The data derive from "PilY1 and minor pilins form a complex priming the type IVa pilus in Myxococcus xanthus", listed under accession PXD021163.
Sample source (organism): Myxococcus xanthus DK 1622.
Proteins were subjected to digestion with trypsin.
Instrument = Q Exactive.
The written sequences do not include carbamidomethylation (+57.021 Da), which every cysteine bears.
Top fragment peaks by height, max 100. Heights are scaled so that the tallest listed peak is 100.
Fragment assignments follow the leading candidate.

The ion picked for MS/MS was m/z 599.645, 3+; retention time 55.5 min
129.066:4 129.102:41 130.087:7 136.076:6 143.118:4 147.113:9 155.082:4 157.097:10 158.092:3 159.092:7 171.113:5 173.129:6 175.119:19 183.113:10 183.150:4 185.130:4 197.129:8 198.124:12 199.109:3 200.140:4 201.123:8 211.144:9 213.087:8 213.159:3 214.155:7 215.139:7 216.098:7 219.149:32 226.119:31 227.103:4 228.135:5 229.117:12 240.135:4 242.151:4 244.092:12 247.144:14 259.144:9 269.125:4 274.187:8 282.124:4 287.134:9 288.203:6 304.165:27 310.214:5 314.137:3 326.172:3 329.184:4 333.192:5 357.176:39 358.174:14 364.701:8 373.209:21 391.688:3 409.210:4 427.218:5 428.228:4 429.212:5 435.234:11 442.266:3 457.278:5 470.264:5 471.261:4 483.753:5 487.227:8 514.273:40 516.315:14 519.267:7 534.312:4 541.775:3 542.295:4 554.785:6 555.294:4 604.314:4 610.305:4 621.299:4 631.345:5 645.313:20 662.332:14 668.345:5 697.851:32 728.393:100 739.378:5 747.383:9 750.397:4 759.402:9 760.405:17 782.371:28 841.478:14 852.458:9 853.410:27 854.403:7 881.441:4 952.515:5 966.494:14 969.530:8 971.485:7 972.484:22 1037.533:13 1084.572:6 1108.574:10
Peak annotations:
m/z 129.102: a2
m/z 157.097: b2
m/z 158.092: y1-NH3
m/z 175.119: y1
m/z 269.125: int(ASQ-H2O)
m/z 287.134: int(ASQ)
m/z 304.165: b3
m/z 358.174: int(ASQA)
m/z 391.688: y7++
m/z 483.753: y9++
m/z 514.273: y5
m/z 519.267: y10++
m/z 554.785: y11++
m/z 610.305: y12-NH3++
m/z 645.313: y6
m/z 662.332: y13++
m/z 697.851: y14++
m/z 747.383: y15++
m/z 760.405: b8
m/z 782.371: y7
m/z 853.410: y8
m/z 966.494: y9
m/z 1037.533: y10
m/z 1108.574: y11
Possible sequences:
1) GVFVASQAALAHMPQGGR	0.99
PTMs: none
Chemical formula: C78H125N25O22S
Cleavages seen: 12 of 17
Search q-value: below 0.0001
From protein: SocA oxidoreductase, short chain dehydrogenase/reductase family (socA, Q1D1W3)
Organism: Myxococcus xanthus
Precursor neutral mass: 1795.913 Da
Likely co-fragmented peptide: LDQLPDEVLR, charge 2, m/z 599.33; its peaks: b2 229.117, y2 288.203, b3 357.176, b4 470.264, y4 516.315, y5 631.345, y6 728.393, y7 841.478, y8 969.530